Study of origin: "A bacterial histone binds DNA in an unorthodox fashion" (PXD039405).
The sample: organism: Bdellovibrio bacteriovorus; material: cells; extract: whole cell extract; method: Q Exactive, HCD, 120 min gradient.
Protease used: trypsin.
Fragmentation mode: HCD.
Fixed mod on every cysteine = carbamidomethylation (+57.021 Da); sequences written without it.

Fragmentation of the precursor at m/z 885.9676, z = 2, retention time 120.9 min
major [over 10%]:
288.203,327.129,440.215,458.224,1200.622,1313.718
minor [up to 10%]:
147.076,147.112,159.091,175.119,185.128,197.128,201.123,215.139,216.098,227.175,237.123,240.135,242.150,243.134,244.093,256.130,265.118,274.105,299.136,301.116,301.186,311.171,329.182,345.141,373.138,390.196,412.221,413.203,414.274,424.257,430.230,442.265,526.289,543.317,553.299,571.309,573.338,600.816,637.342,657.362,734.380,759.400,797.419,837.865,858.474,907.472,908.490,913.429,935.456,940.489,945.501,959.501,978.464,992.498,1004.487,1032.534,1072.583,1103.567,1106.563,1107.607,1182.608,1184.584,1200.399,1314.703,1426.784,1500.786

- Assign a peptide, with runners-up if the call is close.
  1. ESGALLPASSVGEGLDLR | 0.99

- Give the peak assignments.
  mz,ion
175.119,y1+
185.128,int(AL)
216.098,int(SGA)
227.175,int(LL)
242.150,int(GAL)
244.093,int(GEG)
256.130,int(PAS)
274.105,b3+
288.203,y2+
327.129,b4-H2O+
329.182,int(SGAL)
345.141,b4+
430.230,a5+
440.215,b5-H2O+
458.224,b5+
543.317,a6+
553.299,b6-H2O+
571.309,b6+
573.338,y5+
600.816,y12++
657.362,y13++
759.400,y7+
858.474,y8+
945.501,y9+
1032.534,y10+
1103.567,y11+
1182.608,y12-H2O+
1200.622,y12+
1313.718,y13+
1426.784,y14+